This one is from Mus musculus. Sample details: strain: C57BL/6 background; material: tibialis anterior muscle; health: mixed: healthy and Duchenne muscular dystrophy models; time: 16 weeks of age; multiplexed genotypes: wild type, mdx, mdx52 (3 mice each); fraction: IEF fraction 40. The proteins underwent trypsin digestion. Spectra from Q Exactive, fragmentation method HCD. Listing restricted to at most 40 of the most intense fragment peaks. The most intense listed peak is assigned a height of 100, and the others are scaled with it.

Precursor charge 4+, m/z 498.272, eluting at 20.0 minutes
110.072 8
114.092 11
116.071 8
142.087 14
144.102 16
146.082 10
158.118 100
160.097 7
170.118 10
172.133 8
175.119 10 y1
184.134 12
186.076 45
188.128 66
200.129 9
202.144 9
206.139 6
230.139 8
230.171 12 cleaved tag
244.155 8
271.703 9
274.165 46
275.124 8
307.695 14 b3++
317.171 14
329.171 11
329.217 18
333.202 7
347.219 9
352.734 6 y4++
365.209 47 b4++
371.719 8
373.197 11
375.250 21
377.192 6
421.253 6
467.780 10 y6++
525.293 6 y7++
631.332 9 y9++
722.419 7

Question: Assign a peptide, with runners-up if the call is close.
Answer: [+229.1629]-IRDDPDDTEATK[+229.1629]R [0.99]